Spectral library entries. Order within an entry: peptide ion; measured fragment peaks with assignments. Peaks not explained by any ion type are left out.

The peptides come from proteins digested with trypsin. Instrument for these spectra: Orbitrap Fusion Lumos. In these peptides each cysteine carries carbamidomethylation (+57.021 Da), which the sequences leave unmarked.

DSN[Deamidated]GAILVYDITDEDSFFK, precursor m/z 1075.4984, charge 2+
1591.747, 48 [y13+]; 1478.663, 49 [y12+]; 1379.600, 100 [y11+]; 1216.536, 43 [y10+]; 1101.511, 30 [y9+]
988.428, 31 [y8+]; 772.355, 43 [y6+]; 672.319, 23 [b7+]; 654.309, 13 [b7-H2O+]; 643.310, 28 [y5+]
559.237, 43 [b6+]; 541.227, 22 [b6-H2O+]; 528.282, 45 [y4+]; 446.152, 97 [b5+]; 441.253, 15 [y3+]
428.141, 49 [b5-H2O+]; 418.159, 16 [a5+]; 375.115, 15 [b4+]; 357.178, 14 [int(N[Deamidated]GAI)]; 331.125, 21 [int(SN[Deamidated]GA)]
294.182, 32 [y2+]; 260.089, 13 [int(SN[Deamidated]G)]; 244.093, 31 [int(N[Deamidated]GA)]; 242.150, 25 [int(GAI)]; 227.176, 14 [int(IL)]
213.160, 11 [int(LV)]; 203.066, 17 [b2+]; 185.165, 12 [int(LV-CO)]
Estimated probability: 0.98